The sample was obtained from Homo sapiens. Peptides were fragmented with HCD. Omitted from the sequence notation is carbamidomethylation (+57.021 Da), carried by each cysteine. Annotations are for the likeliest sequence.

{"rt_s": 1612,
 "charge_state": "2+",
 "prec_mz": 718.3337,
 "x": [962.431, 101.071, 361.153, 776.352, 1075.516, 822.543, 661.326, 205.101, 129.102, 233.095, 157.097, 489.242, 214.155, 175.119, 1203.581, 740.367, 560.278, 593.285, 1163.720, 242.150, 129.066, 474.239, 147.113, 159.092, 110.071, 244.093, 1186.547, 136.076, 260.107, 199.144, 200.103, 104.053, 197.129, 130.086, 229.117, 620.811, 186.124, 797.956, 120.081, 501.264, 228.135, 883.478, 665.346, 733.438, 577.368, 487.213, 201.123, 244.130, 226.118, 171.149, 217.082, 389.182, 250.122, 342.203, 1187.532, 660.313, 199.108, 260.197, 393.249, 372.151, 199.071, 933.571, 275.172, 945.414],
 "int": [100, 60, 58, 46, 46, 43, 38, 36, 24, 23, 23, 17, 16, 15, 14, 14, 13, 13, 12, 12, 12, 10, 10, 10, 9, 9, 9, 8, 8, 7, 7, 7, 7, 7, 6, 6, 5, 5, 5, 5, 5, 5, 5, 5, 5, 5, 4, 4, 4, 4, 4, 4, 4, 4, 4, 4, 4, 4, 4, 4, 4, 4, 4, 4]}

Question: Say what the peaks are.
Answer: imm. Q (101.071); imm. M (104.053); int AG (129.066); imm. W (159.092); y1 (175.119); int DT-H2O (199.071); a2 (205.101); int QI-CO (214.155); int DT (217.082); b2 (233.095); int QI (242.150); int MQ (260.107); b3 (361.153); b4 (474.239); y4 (489.242); y5 (560.278); y10-H2O 2+ (593.285); b5 (660.313); y6 (661.326); y7 (776.352); y8 (962.431); y9 (1075.516); y10-NH3 (1186.547); y10 (1203.581)

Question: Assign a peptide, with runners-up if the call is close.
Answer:
1. TMQIWDTAGQER | 0.99

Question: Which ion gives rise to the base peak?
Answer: m/z: 962.431 | Ion: y8 | Description: the last 8 residues (WDTAGQER), charge 1+

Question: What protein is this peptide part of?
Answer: Ras-related protein Rab-9A (RAB9A, P51151), residues 57 to 68; it is shared, with other genes numbering 1.